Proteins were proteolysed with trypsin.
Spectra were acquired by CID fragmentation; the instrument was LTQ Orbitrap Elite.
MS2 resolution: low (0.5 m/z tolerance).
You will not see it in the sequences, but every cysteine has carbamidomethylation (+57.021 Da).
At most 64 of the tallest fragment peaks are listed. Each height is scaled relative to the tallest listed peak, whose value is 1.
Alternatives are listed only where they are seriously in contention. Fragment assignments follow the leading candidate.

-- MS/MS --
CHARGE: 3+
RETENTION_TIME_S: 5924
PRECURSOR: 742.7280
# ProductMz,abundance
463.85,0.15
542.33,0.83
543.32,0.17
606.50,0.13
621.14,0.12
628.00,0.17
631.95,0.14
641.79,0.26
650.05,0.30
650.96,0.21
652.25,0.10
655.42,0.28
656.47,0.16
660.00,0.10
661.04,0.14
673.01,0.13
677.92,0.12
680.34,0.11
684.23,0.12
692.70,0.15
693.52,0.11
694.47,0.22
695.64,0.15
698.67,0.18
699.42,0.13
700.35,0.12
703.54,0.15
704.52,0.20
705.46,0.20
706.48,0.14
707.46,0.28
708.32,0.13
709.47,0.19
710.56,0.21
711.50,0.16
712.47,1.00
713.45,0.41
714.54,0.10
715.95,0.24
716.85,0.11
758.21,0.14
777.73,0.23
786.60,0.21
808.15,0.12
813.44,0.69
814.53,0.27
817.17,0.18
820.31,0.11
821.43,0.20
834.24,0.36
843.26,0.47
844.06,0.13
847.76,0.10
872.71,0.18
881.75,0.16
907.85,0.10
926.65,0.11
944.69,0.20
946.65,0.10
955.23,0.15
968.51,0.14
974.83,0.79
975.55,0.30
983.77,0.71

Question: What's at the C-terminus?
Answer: That is lysine (K).

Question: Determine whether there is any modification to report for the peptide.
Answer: No.

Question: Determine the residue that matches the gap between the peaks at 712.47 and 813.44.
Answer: gap=100.97; residue=threonine (T); residue mass=101.05

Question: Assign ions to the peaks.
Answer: {"y6": 542.33, "y6 isotope": 543.32, "b10++": 606.50, "b11++": 641.79, "y7": 655.42, "y14++": 703.54, "b12++": 707.46, "y8": 712.47, "y8 isotope": 713.45, "b14++": 786.60, "y9": 813.44, "y9 isotope": 814.53, "y16++": 817.17, "b7": 821.43, "b15++": 843.26, "y17++": 881.75, "y18++": 955.23, "b8": 968.51, "y19++": 983.77}

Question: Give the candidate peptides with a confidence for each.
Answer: {"FLGFEQVFKDAMTGLPIGGAK": "confident"}